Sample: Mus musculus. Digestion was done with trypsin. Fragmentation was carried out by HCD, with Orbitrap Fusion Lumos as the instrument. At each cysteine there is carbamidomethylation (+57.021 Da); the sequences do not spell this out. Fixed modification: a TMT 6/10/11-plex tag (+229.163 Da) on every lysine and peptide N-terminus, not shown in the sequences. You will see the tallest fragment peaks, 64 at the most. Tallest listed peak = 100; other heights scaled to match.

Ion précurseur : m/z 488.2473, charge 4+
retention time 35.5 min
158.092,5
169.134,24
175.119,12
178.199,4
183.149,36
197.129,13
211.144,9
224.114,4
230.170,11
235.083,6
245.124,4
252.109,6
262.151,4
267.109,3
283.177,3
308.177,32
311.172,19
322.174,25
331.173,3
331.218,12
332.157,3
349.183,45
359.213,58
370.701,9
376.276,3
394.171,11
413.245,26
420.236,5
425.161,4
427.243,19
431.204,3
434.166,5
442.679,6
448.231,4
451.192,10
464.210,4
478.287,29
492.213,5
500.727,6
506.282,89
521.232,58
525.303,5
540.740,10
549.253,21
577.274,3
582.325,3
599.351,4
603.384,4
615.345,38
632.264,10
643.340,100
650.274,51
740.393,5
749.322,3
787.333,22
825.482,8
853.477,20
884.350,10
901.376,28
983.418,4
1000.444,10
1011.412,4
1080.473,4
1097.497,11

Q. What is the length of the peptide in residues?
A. Number of residues: 15.

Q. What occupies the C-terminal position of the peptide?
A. Residue: arginine (R).

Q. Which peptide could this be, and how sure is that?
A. EFHPLPVNHEGDSSR
Confidence in the match: 0.99

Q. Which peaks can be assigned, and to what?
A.
- y1-NH3, 158.09
- internal PV-CO, 169.13
- y1, 175.12
- internal PL-CO, 183.15
- internal PV, 197.13
- internal PL, 211.14
- internal NH-CO, 224.11
- whole tag, 230.17
- y2-NH3, 245.12
- internal NH, 252.11
- y2, 262.15
- internal HE, 267.11
- internal PVN, 311.17
- b3²⁺, 322.17
- y3-H2O, 331.17
- a1, 331.22
- y3-NH3, 332.16
- y3, 349.18
- b1, 359.21
- b4²⁺, 370.70
- y7²⁺, 394.17
- b5²⁺, 427.24
- y8-NH3²⁺, 442.68
- internal PVNH, 448.23
- y8²⁺, 451.19
- y4, 464.21
- a2, 478.29
- y9-NH3²⁺, 492.21
- y9²⁺, 500.73
- b2, 506.28
- y5, 521.23
- b7²⁺, 525.30
- y10-NH3²⁺, 540.74
- y10²⁺, 549.25
- internal PVNHE, 577.27
- b8²⁺, 582.33
- a3, 615.35
- y6-H2O, 632.26
- b3, 643.34
- y6, 650.27
- b4, 740.39
- y7, 787.33
- a5, 825.48
- b5, 853.48
- y8-NH3, 884.35
- y8, 901.38
- y9-NH3, 983.42
- y9, 1000.44
- y10-NH3, 1080.47
- y10, 1097.50

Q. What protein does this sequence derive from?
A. FGGY carbohydrate kinase domain-containing protein (Fggy, A2AJL3), residues 96 to 110.

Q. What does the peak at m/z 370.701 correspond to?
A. That's b4²⁺ at m/z 370.701, in other words the first 4 residues (EFHP), charge 2+.

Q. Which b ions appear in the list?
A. b1, b2, b3, b4, b5, b7 and b8.

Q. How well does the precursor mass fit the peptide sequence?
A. The error is +0.3 ppm, given a calculated m/z of 488.2471.